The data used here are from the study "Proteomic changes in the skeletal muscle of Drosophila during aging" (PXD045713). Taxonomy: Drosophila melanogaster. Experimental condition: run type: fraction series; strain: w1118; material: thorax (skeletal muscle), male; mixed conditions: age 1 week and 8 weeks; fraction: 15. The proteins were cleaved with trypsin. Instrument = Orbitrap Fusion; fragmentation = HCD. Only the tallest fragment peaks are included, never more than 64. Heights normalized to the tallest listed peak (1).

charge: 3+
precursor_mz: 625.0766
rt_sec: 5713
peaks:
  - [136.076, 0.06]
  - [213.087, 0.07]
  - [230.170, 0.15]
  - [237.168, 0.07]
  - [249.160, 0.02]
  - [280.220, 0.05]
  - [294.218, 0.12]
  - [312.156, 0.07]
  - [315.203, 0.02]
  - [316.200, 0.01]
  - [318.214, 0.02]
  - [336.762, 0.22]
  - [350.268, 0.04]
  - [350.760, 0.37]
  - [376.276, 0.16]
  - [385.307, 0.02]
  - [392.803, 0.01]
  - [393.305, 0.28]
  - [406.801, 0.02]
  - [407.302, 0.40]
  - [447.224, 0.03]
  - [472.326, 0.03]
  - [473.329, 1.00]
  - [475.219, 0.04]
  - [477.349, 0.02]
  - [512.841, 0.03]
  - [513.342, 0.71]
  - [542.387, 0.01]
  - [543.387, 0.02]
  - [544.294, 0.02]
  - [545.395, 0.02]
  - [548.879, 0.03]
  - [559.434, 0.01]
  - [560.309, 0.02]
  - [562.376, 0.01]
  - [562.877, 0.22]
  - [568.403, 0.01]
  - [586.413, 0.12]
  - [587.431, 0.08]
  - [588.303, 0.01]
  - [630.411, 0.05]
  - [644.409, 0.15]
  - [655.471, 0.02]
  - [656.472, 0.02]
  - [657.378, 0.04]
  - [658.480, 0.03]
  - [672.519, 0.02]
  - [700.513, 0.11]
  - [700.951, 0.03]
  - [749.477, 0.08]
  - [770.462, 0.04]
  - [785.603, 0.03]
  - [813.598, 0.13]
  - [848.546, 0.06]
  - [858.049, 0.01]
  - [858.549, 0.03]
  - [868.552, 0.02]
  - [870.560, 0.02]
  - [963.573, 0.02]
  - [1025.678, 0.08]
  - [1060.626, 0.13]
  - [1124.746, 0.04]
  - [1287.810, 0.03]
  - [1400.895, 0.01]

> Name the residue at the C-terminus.
Lysine [K].

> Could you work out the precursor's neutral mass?
1872.208 Da [(m/z − 1.00728) × 3].

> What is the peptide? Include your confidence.
#1 [TMT6plex]-K[TMT6plex]LIPDVYLPK[TMT6plex] - 0.99

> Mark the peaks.
473.329 y2
513.342 b5²⁺
407.302 b3²⁺
350.760 b2²⁺
562.877 b6²⁺
376.276 y1
230.170 whole tag
644.409 b7²⁺
813.598 b3
1060.626 y7
294.218 b1²⁺
586.413 y3
700.513 b2
749.477 y4
1025.678 b5
587.431 b1
312.156 internal PDV
237.168 y2²⁺
213.087 internal PD
848.546 y5
136.076 imm. Y
1124.746 b6
475.219 internal PDVY
785.603 a3
1287.810 b7
700.951 b8²⁺
672.519 a2
963.573 y6
588.303 internal PDVYL
559.434 a1
568.403 y3-H2O
1400.895 b8

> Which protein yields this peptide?
FI11325p (Dmel\CG5567, Q9VVL5), residues 305 to 314.

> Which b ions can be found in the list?
b1, b2, b3, b5, b6, b7 and b8.

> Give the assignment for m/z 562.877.
The peak at m/z 562.877 comes from b6²⁺, that is, the first 6 residues (KLIPDV), charge 2+.

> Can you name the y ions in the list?
y1, y2, y3, y4, y5, y6 and y7.